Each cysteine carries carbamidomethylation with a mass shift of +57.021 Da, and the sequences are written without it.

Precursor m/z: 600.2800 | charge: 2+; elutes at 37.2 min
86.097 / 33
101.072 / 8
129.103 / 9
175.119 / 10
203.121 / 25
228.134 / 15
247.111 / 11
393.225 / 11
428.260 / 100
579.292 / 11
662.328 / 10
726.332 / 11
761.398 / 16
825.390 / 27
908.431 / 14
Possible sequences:
#1 GAVM(+15.99)VM(+15.99)ADFAR (prob. 99%)
PTMs: oxidation on M4 and oxidation on M6
Theoretical neutral mass: 1198.5475 Da
Precursor error: -1.7 ppm
Bond coverage: 6 of 10
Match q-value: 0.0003
Stretches of unproven order: G1-V3, A7-D8, F9-A10
Peak labels: a2 = 101.072, y1 = 175.119, b3 = 228.134, y3 = 393.225, y5 = 579.292, y6-CH4SO = 662.328, y6 = 726.332, y7-CH4SO = 761.398, y7 = 825.390, y8-CH4SO = 908.431

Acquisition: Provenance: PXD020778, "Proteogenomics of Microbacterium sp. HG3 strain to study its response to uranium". Sample from Microbacterium sp. Sample conditions: strain: HG3. The digestion used trypsin. Acquisition instrument: Q Exactive HF.